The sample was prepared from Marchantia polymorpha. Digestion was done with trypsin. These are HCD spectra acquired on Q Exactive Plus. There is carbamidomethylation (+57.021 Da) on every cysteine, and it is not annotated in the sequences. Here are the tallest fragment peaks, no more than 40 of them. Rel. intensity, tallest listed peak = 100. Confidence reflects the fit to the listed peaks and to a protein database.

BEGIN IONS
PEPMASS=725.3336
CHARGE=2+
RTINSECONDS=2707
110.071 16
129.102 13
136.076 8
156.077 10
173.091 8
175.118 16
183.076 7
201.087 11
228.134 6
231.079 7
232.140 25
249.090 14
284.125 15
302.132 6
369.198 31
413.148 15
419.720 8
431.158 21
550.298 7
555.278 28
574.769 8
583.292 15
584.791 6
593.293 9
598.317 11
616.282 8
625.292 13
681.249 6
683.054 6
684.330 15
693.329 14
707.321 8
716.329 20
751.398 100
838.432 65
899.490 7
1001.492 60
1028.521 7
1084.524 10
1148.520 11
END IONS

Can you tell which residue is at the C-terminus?
That is arginine (R).

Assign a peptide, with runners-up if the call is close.
EATM[Oxidation]YSPVWHGR
Confidence: 0.99

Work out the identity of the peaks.
110.07 is imm. H | 136.08 is imm. Y | 173.09 is a2 | 175.12 is y1 | 183.08 is b2-H2O | 201.09 is b2 | 231.08 is int(TM[Oxidation]-H2O) | 232.14 is y2 | 249.09 is int(TM[Oxidation]) | 284.13 is b3-H2O | 302.13 is b3 | 369.20 is y3 | 419.72 is y7^2+ | 431.16 is b4-H2O | 555.28 is y4 | 574.77 is y9^2+ | 593.29 is y10-CH4SO^2+ | 616.28 is y10-H2O^2+ | 625.29 is y10^2+ | 681.25 is b6-H2O | 693.33 is prec-CH4SO^2+ | 716.33 is prec-H2O^2+ | 751.40 is y6 | 838.43 is y7 | 1001.49 is y8 | 1084.52 is y9-CH4SO | 1148.52 is y9

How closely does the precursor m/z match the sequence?
Calculation gives m/z 725.3326, hence an error of +1.4 ppm.